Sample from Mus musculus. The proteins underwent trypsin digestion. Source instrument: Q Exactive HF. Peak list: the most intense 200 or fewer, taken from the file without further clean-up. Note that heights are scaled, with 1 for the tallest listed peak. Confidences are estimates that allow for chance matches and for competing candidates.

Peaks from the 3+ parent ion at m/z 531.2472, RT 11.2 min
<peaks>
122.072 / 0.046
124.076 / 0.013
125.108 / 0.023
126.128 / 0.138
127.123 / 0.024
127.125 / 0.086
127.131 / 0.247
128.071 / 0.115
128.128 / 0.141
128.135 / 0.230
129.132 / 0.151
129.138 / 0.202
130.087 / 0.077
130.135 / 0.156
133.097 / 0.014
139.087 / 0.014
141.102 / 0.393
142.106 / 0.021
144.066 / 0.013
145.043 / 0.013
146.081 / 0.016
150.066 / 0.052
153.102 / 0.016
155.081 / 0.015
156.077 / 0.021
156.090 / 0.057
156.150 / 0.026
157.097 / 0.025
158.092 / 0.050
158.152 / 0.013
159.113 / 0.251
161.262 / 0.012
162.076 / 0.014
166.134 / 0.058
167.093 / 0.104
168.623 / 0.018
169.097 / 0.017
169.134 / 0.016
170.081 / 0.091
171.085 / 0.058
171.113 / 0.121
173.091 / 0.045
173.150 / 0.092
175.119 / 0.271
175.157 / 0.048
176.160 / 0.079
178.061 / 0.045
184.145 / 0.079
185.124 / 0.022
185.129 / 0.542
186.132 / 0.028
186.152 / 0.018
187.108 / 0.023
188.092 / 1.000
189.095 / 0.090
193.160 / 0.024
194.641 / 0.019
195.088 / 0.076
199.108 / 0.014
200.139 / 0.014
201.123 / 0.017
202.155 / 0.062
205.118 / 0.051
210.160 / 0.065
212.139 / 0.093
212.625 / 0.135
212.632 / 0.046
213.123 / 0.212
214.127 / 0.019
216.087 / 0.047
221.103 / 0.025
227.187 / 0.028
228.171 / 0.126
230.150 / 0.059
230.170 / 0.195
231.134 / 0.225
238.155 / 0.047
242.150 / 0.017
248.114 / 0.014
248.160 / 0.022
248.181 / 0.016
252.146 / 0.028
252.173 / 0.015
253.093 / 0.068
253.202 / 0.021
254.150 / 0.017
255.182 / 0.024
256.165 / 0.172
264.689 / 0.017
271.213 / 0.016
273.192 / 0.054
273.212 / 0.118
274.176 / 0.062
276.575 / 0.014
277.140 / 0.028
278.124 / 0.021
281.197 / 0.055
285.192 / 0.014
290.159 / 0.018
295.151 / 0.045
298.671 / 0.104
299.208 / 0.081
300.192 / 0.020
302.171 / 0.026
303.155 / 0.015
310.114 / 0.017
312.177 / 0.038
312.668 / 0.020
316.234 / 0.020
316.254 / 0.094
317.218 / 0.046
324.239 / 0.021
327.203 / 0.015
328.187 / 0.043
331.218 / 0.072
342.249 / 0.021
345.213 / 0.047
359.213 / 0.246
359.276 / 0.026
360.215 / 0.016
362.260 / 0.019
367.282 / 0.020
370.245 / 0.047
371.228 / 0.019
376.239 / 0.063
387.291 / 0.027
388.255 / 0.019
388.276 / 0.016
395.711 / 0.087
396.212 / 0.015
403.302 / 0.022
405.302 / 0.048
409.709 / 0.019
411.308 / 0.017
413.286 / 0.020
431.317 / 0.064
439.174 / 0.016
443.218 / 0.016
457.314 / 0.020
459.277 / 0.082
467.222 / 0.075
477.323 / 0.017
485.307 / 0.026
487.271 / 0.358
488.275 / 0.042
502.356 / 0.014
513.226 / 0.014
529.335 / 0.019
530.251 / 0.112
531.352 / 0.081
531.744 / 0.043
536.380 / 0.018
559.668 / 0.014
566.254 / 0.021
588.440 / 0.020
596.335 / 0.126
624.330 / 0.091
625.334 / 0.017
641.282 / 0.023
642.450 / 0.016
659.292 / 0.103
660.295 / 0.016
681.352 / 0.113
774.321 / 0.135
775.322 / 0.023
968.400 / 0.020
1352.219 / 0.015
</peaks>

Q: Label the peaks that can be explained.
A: 487.27 = b2; 175.12 = y1; 127.13 = tag reporter; 359.21 = b1; 128.14 = tag reporter; 129.14 = tag reporter; 230.17 = whole tag; 130.14 = tag reporter; 129.13 = tag reporter; 128.13 = tag reporter; 126.13 = tag reporter; 774.32 = y6; 596.34 = a3; 681.35 = b4; 659.29 = y5; 624.33 = b3; 127.13 = tag reporter; 459.28 = a2; 467.22 = b6^2; 331.22 = a1; 158.09 = y1-17; 295.15 = y2-17; 488.28 = b2 iso1; 312.18 = y2; 127.12 = tag reporter; 775.32 = y6 iso1; 641.28 = y5-18; 566.25 = b8-18^2; 968.40 = y8; 312.67 = b3^2; 409.71 = b5^2; 625.33 = b3 iso1; 310.11 = int GHD; 660.30 = y5 iso1; 443.22 = y3; 360.22 = b1 iso1; 513.23 = y4-17

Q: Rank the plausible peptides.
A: [+229.1629]-EQHGHDESMHR (prob. 0.99)

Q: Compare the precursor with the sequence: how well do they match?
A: The theoretical m/z is 531.2460, which gives an error of +2.3 ppm.

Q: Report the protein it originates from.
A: Probable D-lactate dehydrogenase, mitochondrial (Ldhd, Q7TNG8), residues 52 to 62.